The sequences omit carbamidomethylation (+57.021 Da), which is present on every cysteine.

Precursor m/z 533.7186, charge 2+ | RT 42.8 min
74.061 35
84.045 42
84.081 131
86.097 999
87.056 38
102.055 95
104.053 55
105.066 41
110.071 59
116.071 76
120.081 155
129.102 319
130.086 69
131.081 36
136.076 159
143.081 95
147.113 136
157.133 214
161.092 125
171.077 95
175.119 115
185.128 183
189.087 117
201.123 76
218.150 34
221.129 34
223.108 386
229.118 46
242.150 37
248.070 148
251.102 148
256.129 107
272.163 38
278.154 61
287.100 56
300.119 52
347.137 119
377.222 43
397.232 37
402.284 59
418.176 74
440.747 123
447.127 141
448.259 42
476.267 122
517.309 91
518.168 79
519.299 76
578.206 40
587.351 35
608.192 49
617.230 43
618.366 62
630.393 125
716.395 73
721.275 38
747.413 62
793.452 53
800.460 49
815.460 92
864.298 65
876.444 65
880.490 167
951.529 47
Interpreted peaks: 86.10 (imm. L/I), 87.06 (imm. N), 185.13 (y2-H2O), 248.07 (b2), 287.10 (internal-GND), 347.14 (b3), 418.18 (b4), 447.13 (internal-CGND), 578.21 (b5), 864.30 (b8)
Sequence: SCVACGNDIA
P(correct): 60%

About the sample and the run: Enzymatic digestion was performed using trypsin.